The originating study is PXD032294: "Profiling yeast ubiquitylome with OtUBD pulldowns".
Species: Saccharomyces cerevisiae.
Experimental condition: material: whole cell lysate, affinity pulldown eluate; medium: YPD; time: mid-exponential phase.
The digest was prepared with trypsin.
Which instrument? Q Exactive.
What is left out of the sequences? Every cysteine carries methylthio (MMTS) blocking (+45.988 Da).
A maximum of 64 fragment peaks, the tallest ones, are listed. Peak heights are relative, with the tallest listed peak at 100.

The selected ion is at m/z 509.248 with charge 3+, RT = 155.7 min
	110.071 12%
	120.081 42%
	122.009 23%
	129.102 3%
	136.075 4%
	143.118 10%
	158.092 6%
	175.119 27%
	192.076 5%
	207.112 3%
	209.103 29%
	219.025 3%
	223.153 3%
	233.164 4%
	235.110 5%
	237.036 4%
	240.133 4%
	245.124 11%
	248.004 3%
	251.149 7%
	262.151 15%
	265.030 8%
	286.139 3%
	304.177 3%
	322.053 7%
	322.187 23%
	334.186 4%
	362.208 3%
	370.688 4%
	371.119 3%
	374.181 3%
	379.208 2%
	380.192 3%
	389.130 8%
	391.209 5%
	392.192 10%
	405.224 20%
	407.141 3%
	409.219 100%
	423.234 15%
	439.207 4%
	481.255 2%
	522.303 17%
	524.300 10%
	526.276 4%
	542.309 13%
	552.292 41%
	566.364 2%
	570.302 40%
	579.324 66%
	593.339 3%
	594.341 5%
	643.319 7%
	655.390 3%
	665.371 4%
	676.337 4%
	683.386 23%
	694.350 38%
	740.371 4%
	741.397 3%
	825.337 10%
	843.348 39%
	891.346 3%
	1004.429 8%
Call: AHLTFICDGIFSR (near certain, 99%)
Elemental formula: C68H104N18O18S2 | Matched intensity: 82% | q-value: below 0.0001 | Protein match: Squalene epoxidase ERG1 (ERG1, P32476) | Location: 202-214 | Taxon: Saccharomyces cerevisiae | Precursor neutral mass: 1524.722 Da
Annotated peaks: 175.12 is y1; 262.15 is y2; 409.22 is y3; 522.30 is y4; 579.32 is y5; 694.35 is y6; 843.35 is y7; 209.10 is b2; 322.19 is b3; 423.23 is b4; 570.30 is b5; 683.39 is b6; 1004.43 is b9; 158.09 is y1-NH3; 245.12 is y2-NH3; 391.21 is y3-H2O; 392.19 is y3-NH3; 676.34 is y6-H2O; 825.34 is y7-H2O; 304.18 is b3-H2O; 405.22 is b4-H2O; 552.29 is b5-H2O; 665.37 is b6-H2O; 542.31 is a5; 655.39 is a6; 223.15 is internal-HL-CO; 237.04 is internal-CD-CO; 251.15 is internal-HL; 265.03 is internal-CD; 286.14 is internal-DGI; 322.05 is internal-CDG; 362.21 is internal-LTF; 110.07 is imm H; 120.08 is imm F